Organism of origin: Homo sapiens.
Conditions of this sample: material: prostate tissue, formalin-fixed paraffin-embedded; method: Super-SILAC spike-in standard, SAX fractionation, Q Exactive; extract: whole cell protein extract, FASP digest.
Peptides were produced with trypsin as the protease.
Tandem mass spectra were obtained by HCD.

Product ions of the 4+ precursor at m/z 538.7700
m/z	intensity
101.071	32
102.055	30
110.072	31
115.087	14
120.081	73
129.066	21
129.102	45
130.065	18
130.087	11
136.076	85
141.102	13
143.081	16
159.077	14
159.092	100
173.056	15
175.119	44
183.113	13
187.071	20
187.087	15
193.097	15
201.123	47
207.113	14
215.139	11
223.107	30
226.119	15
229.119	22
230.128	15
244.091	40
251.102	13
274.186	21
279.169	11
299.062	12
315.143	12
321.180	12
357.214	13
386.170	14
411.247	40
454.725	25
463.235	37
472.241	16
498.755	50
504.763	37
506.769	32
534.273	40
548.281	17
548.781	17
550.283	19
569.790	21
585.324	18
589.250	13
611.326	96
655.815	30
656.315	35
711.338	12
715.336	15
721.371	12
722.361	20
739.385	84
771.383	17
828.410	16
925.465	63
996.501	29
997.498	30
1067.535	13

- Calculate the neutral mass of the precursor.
  Neutral mass = 4 × (m/z − 1.00728) = 2151.051 Da.

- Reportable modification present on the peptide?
  No reportable modification.

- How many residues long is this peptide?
  It contains 20 residues.

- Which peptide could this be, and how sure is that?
  LDKDLEGAGDAAAWQAEHVR, 90%

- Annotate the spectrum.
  {"imm(W)": 159.092, "y5": 611.326, "y6": 739.385, "y7": 925.465, "y8++": 498.755, "a2": 201.123, "y1": 175.119, "y9++": 534.273, "y3": 411.247, "internal-AGD": 244.091, "y7++": 463.235, "y12++ M+1": 656.315, "imm(Q)": 101.071, "imm(H)": 110.072, "y8 M+1": 997.498, "imm(E)": 102.055, "y12++": 655.815, "y8": 996.501, "y7-NH3++": 454.725, "b2": 229.119, "internal-GA": 129.066, "y2": 274.186, "y10++": 569.790, "internal-EG": 187.071, "y6-NH3": 722.361, "b5": 585.324, "b7": 771.383, "internal-AA": 143.081, "b4": 472.241, "internal-GD": 173.056, "internal-EG-CO": 159.077, "internal-AA-CO": 115.087, "y9": 1067.535, "b3": 357.214, "internal-WQ": 315.143, "y14-NH3++": 711.338, "y6-H2O": 721.371}

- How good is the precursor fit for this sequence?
  Theory gives m/z 538.7659; the error is then +7.6 ppm.

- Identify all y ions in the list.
  y1, y2, y3, y5, y6, y7, y8, y9, y10 and y12.